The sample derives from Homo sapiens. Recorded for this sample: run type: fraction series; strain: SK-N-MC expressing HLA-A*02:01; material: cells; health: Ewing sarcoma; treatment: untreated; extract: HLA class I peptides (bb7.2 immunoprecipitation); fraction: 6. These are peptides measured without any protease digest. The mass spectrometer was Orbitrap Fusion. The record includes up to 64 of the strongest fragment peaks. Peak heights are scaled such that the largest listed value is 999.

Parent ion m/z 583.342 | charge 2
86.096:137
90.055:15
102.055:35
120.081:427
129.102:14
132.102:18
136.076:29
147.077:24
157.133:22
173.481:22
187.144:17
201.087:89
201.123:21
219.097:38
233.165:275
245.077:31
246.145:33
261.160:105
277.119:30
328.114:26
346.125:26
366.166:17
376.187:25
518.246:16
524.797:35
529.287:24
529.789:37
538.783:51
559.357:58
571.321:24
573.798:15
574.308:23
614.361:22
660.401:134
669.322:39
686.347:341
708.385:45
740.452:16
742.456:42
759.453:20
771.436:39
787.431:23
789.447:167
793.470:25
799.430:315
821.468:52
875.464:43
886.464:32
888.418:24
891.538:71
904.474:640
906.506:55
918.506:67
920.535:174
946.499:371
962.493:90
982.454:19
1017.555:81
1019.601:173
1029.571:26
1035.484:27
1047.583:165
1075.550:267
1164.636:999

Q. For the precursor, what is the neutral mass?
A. The neutral mass is 1164.669 Da, from (m/z − 1.00728) × 2.

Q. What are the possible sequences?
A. FLYQRLVVGA [99%]

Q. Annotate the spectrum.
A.
86.096: imm L/I
90.055: y1
120.081: imm F
136.076: imm Y
147.077: y2
233.165: a2
246.145: y3
261.160: b2
708.385: b5
742.456: y7
793.470: a6
821.468: b6
920.535: b7
1019.601: b8
Probable co-eluting peptide: FLDETLRSLA/2 at m/z 582.82, with b3 376.187, y5 559.357, y6 660.401, y7 789.447, b7 875.464, y8 904.474, b8 962.493, y9 1017.555